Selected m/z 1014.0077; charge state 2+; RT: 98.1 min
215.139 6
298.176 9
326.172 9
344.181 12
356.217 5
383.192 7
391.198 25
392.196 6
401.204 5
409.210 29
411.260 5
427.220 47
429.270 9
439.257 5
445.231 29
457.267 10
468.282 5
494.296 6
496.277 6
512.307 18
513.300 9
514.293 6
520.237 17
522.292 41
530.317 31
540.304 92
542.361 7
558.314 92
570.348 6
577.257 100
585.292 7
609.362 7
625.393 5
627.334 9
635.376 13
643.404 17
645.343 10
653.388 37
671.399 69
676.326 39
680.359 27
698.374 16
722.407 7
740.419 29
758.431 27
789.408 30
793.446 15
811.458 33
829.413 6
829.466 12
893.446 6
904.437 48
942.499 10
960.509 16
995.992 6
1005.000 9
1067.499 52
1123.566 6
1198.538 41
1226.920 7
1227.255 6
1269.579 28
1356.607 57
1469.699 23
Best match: ELTTLISAMYDLVGETDR
Certainty: confident
Other possibilities: none found
Modifications: none
Calculated mass: 2025.9929 Da
Bond coverage: 13 of 17
Protein: EF-hand domain-containing protein (EDS130_LOCUS9148, A0A816ADS4)
Observed mass: 2026.001 Da
Assignments: a2 = 215.139 | b3-H2O = 326.172 | b3 = 344.181 | y3 = 391.198 | b4-H2O = 427.220 | int. LTTL = 429.270 | b4 = 445.231 | y4 = 520.237 | a5 = 530.317 | b5-H2O = 540.304 | b5 = 558.314 | y5 = 577.257 | a6 = 643.404 | b6-H2O = 653.388 | b6 = 671.399 | y6 = 676.326 | b7-H2O = 740.419 | b7 = 758.431 | y7 = 789.408 | b8-H2O = 811.458 | b8 = 829.466 | y8 = 904.437 | b9-H2O = 942.499 | b9 = 960.509 | prec-H2O^2 = 1005.000 | y9 = 1067.499 | b10 = 1123.566 | y10 = 1198.538 | y11 = 1269.579 | y12 = 1356.607 | y13 = 1469.699

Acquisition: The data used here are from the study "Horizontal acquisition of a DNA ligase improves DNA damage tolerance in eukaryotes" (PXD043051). The origin of the sample is Adineta vaga. The sample: material: whole animal soluble protein extract. The protease here was trypsin. Measurements were performed with timsTOF Pro as the instrument.